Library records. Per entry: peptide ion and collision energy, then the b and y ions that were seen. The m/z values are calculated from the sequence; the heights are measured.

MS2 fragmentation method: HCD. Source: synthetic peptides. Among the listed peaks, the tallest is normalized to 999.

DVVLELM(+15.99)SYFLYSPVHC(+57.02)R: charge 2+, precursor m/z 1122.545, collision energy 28
> 175.119 80 (y1);
> 215.103 120 (b2);
> 314.171 350 (b3);
> 335.150 210 (y2);
> 427.255 250 (b4);
> 472.209 310 (y3);
> 556.298 370 (b5);
> 668.330 569 (y5);
> 755.362 999 (y6);
> 816.417 130 (b7);
> 844.900 320 (y13^2);
> 903.449 110 (b8);
> 909.421 250 (y14^2);
> 918.425 639 (y7);
> 965.963 260 (y15^2);
> 1031.509 390 (y8);
> 1065.031 100 (y17^2);
> 1178.578 500 (y9);
> 1213.581 80 (b10);
> 1341.641 130 (y10);
> 1428.673 210 (y11)

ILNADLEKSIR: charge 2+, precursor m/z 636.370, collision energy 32
> 175.119 100 (y1);
> 227.175 320 (b2);
> 288.203 30 (y2);
> 341.218 160 (b3);
> 373.232 30 (y6^2);
> 375.235 120 (y3);
> 412.255 30 (b4);
> 430.745 60 (y7^2);
> 466.264 120 (y8^2);
> 503.330 200 (y4);
> 523.285 649 (y9^2);
> 527.282 50 (b5);
> 579.828 529 (y10^2);
> 632.373 220 (y5);
> 745.457 340 (y6);
> 860.484 440 (y7);
> 931.521 370 (y8);
> 1045.564 999 (y9);
> 1158.648 120 (y10)

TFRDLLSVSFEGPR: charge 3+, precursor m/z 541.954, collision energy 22
> 175.119 20 (y1);
> 249.123 10 (b2);
> 272.172 40 (y2);
> 303.156 100 (y5^2);
> 317.171 30 (b5^2);
> 329.193 330 (y3);
> 346.672 160 (y6^2);
> 373.713 70 (b6^2);
> 396.206 110 (y7^2);
> 417.229 80 (b7^2);
> 439.722 60 (y8^2);
> 458.236 420 (y4);
> 466.764 90 (b8^2);
> 496.264 20 (y9^2);
> 510.280 120 (b9^2);
> 605.304 430 (y5);
> 610.320 20 (y11^2);
> 633.336 130 (b5);
> 648.335 30 (b11^2);
> 692.336 999 (y6);
> 746.420 240 (b6);
> 791.405 120 (y7);
> 833.452 290 (b7);
> 878.437 190 (y8);
> 932.520 190 (b8);
> 1019.552 80 (b9)

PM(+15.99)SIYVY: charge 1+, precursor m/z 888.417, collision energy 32
> 245.095 999 (b2);
> 332.127 859 (b3);
> 445.212 709 (b4);
> 608.275 410 (b5);
> 707.343 140 (b6)

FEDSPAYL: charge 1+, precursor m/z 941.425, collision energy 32
> 277.118 440 (b2);
> 295.165 929 (y2);
> 366.202 90 (y3);
> 392.145 340 (b3);
> 463.255 999 (y4);
> 479.177 330 (b4);
> 550.287 70 (y5);
> 576.230 130 (b5);
> 647.267 200 (b6);
> 810.330 100 (b7)

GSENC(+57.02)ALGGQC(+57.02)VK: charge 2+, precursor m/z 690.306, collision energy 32
> 145.061 30 (b2);
> 147.113 80 (y1);
> 246.181 40 (y2);
> 274.103 30 (b3);
> 388.146 90 (b4);
> 406.212 140 (y3);
> 496.736 10 (y9^2);
> 534.270 30 (y4);
> 548.177 60 (b5);
> 553.758 10 (y10^2);
> 591.292 190 (y5);
> 619.214 30 (b6);
> 648.313 999 (y6);
> 732.298 20 (b7);
> 761.397 539 (y7);
> 832.435 430 (y8);
> 992.465 210 (y9);
> 1106.508 120 (y10)

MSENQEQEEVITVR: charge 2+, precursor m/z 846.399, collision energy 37
> 175.119 659 (y1);
> 219.080 140 (b2);
> 274.187 200 (y2);
> 348.122 50 (b3);
> 375.235 999 (y3);
> 462.165 170 (b4);
> 488.319 579 (y4);
> 587.388 539 (y5);
> 716.430 519 (y6);
> 845.473 739 (y7);
> 973.531 889 (y8);
> 1102.574 899 (y9);
> 1230.632 230 (y10);
> 1344.675 150 (y11)

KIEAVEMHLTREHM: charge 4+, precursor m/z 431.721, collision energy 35
> 150.058 230 (y1);
> 186.118 10 (b3^2);
> 242.186 60 (b2);
> 287.117 170 (y2);
> 308.489 100 (y7^3);
> 337.158 40 (y5^2);
> 352.169 60 (y8^3);
> 371.229 120 (b3);
> 393.700 160 (y6^2);
> 416.160 50 (y3);
> 428.206 20 (y10^3);
> 442.266 350 (b4);
> 462.229 999 (y7^2);
> 469.742 20 (b8^2);
> 527.750 380 (y8^2);
> 541.334 150 (b5);
> 572.261 90 (y4);
> 592.271 420 (y9^2);
> 641.805 180 (y10^2);
> 670.377 70 (b6);
> 673.309 579 (y5);
> 677.324 200 (y11^2);
> 741.845 170 (y12^2);
> 786.393 719 (y6);
> 801.417 20 (b7);
> 923.452 260 (y7);
> 1054.492 60 (y8);
> 1183.535 30 (y9)

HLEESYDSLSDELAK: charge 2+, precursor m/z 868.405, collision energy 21
> 147.113 110 (y1);
> 218.150 130 (y2);
> 251.150 999 (b2);
> 331.234 80 (y3);
> 380.193 200 (b3);
> 460.277 190 (y4);
> 509.235 190 (b4);
> 537.741 20 (b9^2);
> 575.304 40 (y5);
> 596.267 120 (b5);
> 638.770 10 (b11^2);
> 662.336 120 (y6);
> 703.291 70 (b12^2);
> 759.331 90 (b6);
> 759.833 40 (b13^2);
> 775.420 30 (y7);
> 795.352 30 (b14^2);
> 799.875 120 (y14^2);
> 862.452 290 (y8);
> 874.358 270 (b7);
> 961.390 30 (b8);
> 977.479 110 (y9);
> 1074.474 80 (b9);
> 1140.542 100 (y10);
> 1161.506 30 (b10);
> 1227.574 170 (y11);
> 1276.533 100 (b11);
> 1356.617 170 (y12);
> 1405.575 90 (b12);
> 1485.659 669 (y13);
> 1518.659 80 (b13);
> 1589.697 90 (b14);
> 1598.743 110 (y14)